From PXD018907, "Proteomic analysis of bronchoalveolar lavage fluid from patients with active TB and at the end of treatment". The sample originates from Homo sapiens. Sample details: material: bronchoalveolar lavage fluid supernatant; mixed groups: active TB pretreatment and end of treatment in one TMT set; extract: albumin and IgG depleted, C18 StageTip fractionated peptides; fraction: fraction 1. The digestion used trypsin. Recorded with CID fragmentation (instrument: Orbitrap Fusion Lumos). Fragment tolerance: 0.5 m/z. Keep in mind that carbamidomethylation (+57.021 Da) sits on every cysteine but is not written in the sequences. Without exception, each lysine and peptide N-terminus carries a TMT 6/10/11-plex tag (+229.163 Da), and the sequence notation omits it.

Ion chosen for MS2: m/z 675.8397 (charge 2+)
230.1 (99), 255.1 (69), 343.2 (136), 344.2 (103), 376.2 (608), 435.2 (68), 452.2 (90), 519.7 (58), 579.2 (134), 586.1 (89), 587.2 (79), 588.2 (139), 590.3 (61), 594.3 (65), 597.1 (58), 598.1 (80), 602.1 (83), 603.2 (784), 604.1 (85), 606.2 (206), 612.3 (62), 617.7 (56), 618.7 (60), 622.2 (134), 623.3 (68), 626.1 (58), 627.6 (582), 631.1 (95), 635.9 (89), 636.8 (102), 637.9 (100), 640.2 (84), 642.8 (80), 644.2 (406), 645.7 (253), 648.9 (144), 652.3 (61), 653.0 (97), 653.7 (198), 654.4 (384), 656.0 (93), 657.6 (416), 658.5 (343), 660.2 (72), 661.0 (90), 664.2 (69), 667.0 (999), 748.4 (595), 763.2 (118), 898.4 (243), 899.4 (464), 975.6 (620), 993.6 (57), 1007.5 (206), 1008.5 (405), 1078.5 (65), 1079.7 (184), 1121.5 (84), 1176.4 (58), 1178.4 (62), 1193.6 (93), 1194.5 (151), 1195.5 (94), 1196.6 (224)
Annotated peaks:
  376.2 y1
  588.2 y3
  748.4 y4
  1007.5 y7
  603.2 b4
  763.2 b5
  975.6 b7
  667.0 precursor-H2O²⁺
  604.1 b4+i
Top candidate: NGSDCPDK
Est. probability: 0.90
Modifications: only the fixed ones; Molecular formula: C49[13C]8H93N13[15N]2O20S; Share of listed intensity explained: 35%; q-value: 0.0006; Protein: Lactotransferrin (LTF, P02788)